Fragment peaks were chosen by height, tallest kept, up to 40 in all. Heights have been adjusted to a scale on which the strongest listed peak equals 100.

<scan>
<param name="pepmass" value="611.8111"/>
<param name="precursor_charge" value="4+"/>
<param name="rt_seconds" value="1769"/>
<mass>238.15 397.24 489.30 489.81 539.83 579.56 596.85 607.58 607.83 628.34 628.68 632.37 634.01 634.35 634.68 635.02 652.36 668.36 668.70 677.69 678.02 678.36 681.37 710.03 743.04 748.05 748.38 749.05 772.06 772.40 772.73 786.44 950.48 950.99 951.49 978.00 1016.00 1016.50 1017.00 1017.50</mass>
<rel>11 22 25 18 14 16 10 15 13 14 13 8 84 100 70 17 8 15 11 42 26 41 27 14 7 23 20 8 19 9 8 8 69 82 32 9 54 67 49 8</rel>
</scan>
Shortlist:
1) GHGKKVADALTNAVAHVDDMPNAL - confident, 99%
Mods: none
Intensity explained: 41%
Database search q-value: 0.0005
Species: Homo sapiens
Precursor neutral mass: 2443.215 Da
Cleavage: one end was not made by the enzyme
Assignments:
678.36	b7
489.30	b10++
539.83	b11++
596.85	b12++
632.37	b13++
950.99	b19++
634.35	b19+++
1016.50	b20++
677.69	b20+++
748.05	b22+++
772.06	b23+++
397.24	b8++ or y4-NH3

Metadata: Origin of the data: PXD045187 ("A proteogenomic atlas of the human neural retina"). organism=Homo sapiens. The sample: material: neural retina; clinical group: healthy (no visual impairment). Enzyme used for proteolysis: chymotrypsin. The peptides were measured on timsTOF Pro 2. Fragments were measured at unit resolution, so match them within 0.5 m/z.